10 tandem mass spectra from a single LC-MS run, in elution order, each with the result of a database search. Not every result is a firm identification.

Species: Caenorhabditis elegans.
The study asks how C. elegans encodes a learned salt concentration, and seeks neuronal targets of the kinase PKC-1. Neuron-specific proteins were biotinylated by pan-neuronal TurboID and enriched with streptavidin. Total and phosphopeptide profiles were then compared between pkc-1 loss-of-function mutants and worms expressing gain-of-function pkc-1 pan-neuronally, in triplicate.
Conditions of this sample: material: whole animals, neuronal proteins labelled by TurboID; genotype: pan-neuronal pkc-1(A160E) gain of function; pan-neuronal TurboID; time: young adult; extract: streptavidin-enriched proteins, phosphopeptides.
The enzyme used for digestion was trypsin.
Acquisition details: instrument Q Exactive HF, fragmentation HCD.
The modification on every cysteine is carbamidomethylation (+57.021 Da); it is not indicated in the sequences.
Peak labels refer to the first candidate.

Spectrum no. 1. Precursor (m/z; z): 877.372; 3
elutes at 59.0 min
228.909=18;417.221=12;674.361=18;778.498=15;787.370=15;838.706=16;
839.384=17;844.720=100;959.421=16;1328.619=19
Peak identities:
m/z 417.22: y(3)
m/z 674.36: y(5)
m/z 787.37: b(8)
m/z 959.42: b(10)
m/z 1328.62: y(13)-H3PO4
m/z 844.72: precursor-H3PO4^3+
Peptide call: RSDVGANSGDGTSGGGS(ph)DDAIKENQR - 0.35; else RSDVGANSGDGTS(ph)GGGSDDAIKENQR - 0.15; else RSDVGANSGDGT(ph)SGGGSDDAIKENQR - 0.05
Precursor neutral mass: 2629.094 Da

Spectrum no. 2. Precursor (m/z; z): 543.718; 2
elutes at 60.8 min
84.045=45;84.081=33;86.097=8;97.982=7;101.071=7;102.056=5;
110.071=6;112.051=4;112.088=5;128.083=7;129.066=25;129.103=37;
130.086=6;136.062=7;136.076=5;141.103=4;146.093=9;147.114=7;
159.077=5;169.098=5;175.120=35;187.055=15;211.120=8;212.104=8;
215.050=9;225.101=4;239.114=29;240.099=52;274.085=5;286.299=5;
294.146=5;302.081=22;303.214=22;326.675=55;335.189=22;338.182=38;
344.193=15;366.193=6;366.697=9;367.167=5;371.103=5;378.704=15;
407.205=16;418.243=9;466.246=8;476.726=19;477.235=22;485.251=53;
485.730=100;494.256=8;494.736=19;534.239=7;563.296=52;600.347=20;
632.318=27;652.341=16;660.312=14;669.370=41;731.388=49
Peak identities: no ion series assigned
Peptide call: unknown
Precursor neutral mass: 1085.421 Da

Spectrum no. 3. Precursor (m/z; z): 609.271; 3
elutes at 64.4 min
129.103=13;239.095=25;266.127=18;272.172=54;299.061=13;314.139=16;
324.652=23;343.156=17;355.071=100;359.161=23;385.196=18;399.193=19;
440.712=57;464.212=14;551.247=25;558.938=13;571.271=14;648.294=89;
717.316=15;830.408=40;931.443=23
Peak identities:
m/z 464.21: y(4)
m/z 551.25: y(5)
m/z 648.29: y(6)
m/z 324.65: y(6)^2+
m/z 266.13: b(2)
m/z 314.14: b(5)^2+
m/z 399.19: b(7)^2+
m/z 717.32: y(7)-H3PO4
m/z 359.16: y(7)-H3PO4^2+
m/z 830.41: y(8)-H3PO4
m/z 931.44: y(9)-H3PO4
m/z 440.71: b(8)-H2O^2+
Peptide call: HQHHSGITLS(ph)PSDSSR - 0.98
From protein: Calcineurin-interacting protein 2 (cnp-2, Q9U2D6) | Residues: 147-162 | Precursor neutral mass: 1824.791 Da

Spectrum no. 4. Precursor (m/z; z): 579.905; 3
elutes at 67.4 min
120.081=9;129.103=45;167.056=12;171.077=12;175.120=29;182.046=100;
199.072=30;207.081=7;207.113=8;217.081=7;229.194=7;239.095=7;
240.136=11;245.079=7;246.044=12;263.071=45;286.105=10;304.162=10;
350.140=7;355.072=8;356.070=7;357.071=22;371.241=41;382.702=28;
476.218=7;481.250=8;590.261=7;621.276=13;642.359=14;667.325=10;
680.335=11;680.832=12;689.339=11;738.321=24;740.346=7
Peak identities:
m/z 175.12: y(1)
m/z 371.24: y(3)
m/z 740.35: y(6)
m/z 621.28: y(10)^2+
m/z 738.32: y(12)^2+
m/z 263.07: b(2)
m/z 642.36: y(6)-H3PO4
m/z 689.34: y(12)-H3PO4^2+
m/z 199.07: b(2)-CH4SO
m/z 286.11: b(3)-CH4SO
m/z 120.08: immonium F
Peptide call: DM(ox)SFDEEKTTS(ph)PVR - 0.70; else DM(ox)SFDEEKT(ph)TSPVR - 0.10; else DM(ox)SFDEEKTT(ph)SPVR - 0.10
From protein: Flocculation protein FLO11-like (CELE_F28E10.1, U4PAK4) | Residues: 778-791 | Precursor neutral mass: 1736.693 Da

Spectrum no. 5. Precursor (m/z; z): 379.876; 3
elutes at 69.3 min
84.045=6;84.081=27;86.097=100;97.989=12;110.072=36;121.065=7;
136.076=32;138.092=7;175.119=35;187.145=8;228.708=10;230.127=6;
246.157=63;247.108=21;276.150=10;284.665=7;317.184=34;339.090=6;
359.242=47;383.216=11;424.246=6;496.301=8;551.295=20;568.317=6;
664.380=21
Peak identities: no ion series assigned
Peptide call: unassigned
Precursor neutral mass: 1136.606 Da

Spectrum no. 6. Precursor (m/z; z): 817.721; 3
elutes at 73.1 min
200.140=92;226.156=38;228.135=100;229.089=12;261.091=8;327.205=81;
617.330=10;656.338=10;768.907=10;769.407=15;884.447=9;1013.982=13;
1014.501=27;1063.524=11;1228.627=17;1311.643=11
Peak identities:
m/z 617.33: y(5)
m/z 1228.63: y(10)
m/z 228.14: b(2)
m/z 327.21: b(3)
m/z 1311.64: y(11)-H3PO4
m/z 656.34: y(11)-H3PO4^2+
m/z 768.91: y(13)-H3PO4^2+
m/z 1013.98: y(17)-H3PO4^2+
m/z 1063.52: y(18)-H3PO4^2+
m/z 200.14: a(2)
m/z 226.16: int. PK
m/z 261.09: int. ME
m/z 769.41: y(13)-H3PO4^2+ iso1
Peptide call: NLVMEETPKT(ph)PEQEKEQNVK - 0.90
From protein: HMG box domain-containing protein (swsn-3, Q9BL39) | Residues: 275-294 | Precursor neutral mass: 2450.141 Da

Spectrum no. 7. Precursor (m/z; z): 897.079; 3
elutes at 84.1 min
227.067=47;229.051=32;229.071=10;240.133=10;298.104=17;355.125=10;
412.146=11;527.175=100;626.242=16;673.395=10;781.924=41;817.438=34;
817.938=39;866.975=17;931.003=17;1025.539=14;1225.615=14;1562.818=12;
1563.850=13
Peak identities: no ion series assigned
Peptide call: not identified
Precursor neutral mass: 2688.215 Da

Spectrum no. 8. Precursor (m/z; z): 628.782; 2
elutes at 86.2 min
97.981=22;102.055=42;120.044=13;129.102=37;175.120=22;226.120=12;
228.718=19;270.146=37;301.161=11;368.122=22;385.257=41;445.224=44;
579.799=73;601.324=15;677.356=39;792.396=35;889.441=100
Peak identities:
m/z 175.12: y(1)
m/z 385.26: y(3)
m/z 677.36: y(5)
m/z 792.40: y(6)
m/z 889.44: y(7)
m/z 445.22: y(7)^2+
m/z 368.12: b(3)
m/z 270.15: b(3)-H3PO4
m/z 579.80: precursor-H3PO4^2+
m/z 102.06: immonium E
Peptide call: S(ph)VTPDYEPLR - 0.85; else SVT(ph)PDYEPLR - 0.15
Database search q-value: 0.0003 | From protein: Calcineurin-interacting protein 2 (cnp-2, Q9U2D6) | Residues: 111-120 | Precursor neutral mass: 1255.549 Da

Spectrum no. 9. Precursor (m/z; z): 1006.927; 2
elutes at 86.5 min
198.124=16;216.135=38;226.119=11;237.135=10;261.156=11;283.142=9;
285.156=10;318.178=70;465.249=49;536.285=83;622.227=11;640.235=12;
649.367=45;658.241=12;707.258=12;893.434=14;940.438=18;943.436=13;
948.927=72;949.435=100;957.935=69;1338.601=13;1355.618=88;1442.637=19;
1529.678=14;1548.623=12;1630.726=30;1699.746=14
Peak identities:
m/z 261.16: y(2)
m/z 318.18: y(3)
m/z 465.25: y(4)
m/z 536.29: y(5)
m/z 649.37: y(6)
m/z 893.43: y(8)
m/z 1355.62: y(12)
m/z 1442.64: y(13)
m/z 1529.68: y(14)
m/z 1630.73: y(15)
m/z 216.14: b(2)
m/z 658.24: b(6)
m/z 1548.62: b(14)
m/z 1338.60: y(12)-NH3
m/z 1699.75: y(16)-H3PO4
m/z 198.12: b(2)-H2O
m/z 285.16: b(3)-H3PO4
m/z 640.24: b(6)-H2O
m/z 957.94: precursor-H3PO4^2+
m/z 707.26: int. PSYDED
Peptide call: KSS(ph)TSSPSYDEDIAFGNK - 0.55; else KS(ph)STSSPSYDEDIAFGNK - 0.30; else KSST(ph)SSPSYDEDIAFGNK - 0.05
From protein: Oxidation resistance protein 1 (lmd-3, H2L003) | Residues: 537-554 | Precursor neutral mass: 2011.839 Da

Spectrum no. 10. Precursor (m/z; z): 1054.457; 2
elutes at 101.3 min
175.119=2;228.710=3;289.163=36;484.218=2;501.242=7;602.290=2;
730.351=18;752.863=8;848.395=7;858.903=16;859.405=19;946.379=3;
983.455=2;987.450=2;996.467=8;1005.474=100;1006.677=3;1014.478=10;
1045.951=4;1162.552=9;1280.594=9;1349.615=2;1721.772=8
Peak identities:
m/z 175.12: y(1)
m/z 289.16: y(2)
m/z 501.24: y(4)
m/z 602.29: y(5)
m/z 730.35: y(6)
m/z 1162.55: y(10)
m/z 752.86: y(13)^2+
m/z 858.90: y(15)^2+
m/z 946.38: b(8)
m/z 484.22: y(4)-NH3
m/z 848.40: b(8)-H3PO4
m/z 1280.59: b(12)-H3PO4
m/z 1721.77: b(16)-H3PO4
m/z 1005.47: precursor-H3PO4^2+
m/z 1045.95: precursor-NH3^2+
m/z 859.41: y(15)^2+ iso1
Peptide call: (pyro)-QIS(ph)PDRADAFVDQTPDNR - 0.90
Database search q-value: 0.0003 | From protein: Splicing factor 3B subunit 1 domain-containing protein (sftb-1, G5EEQ8) | Residues: 132-149 | Precursor neutral mass: 2106.899 Da